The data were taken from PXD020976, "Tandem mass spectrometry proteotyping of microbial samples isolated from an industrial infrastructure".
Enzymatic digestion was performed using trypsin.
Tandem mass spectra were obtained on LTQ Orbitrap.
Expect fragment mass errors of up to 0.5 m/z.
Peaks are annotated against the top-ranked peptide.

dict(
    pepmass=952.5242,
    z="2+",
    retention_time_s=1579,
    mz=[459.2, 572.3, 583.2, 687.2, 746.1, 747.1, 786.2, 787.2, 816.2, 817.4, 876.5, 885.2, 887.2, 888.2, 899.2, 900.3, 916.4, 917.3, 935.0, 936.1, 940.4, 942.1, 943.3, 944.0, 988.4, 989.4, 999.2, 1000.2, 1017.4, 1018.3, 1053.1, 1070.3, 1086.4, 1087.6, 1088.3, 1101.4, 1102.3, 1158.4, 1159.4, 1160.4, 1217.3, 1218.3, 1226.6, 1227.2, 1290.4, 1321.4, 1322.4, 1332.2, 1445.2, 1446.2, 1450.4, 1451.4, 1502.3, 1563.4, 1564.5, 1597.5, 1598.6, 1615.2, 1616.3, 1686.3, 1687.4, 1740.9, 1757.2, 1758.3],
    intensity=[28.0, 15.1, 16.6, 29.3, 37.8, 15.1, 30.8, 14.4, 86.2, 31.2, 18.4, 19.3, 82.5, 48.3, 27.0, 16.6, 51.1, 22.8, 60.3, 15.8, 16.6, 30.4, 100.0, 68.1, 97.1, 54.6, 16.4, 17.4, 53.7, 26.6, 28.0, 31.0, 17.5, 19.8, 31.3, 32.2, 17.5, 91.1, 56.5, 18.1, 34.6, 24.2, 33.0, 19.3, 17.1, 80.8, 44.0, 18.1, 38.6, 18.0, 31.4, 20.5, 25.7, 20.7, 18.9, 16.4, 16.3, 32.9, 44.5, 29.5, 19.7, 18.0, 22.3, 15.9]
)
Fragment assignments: 459.2 [y5], 572.3 [y6], 687.2 [y7], 816.2 [y8], 887.2 [y9], 988.4 [y10], 1101.4 [y11], 1158.4 [y12], 1321.4 [y13], 1450.4 [y14], 1563.4 [y15], 583.2 [b5], 746.1 [b6], 916.4 [b8], 1017.4 [b9], 1088.3 [b10], 1217.3 [b11], 1332.2 [b12], 786.2 [b7-NH3], 899.2 [b8-NH3], 999.2 [b9-H2O], 1000.2 [b9-NH3], 1070.3 [b10-H2O], 1597.5 [b15-H2O], 943.3 [prec-H2O(2+)], 747.1 [b6+i], 787.2 [b7-NH3+i], 817.4 [y8+i], 888.2 [y9+i], 900.3 [b8-NH3+i], 917.3 [b8+i], 989.4 [y10+i], 1018.3 [b9+i], 1102.3 [y11+i], 1159.4 [y12+i], 1218.3 [b11+i], 1322.4 [y13+i], 1451.4 [y14+i], 1564.5 [y15+i]
Likeliest peptide: QIVLEYGLTAEDLGLAAK, near certain
PTMs: none
Calculated monoisotopic mass: 1903.0302 Da
Mass error: +1.9 ppm
Share of listed intensity explained: 69%
Backbone bonds with an ion: 11 of 17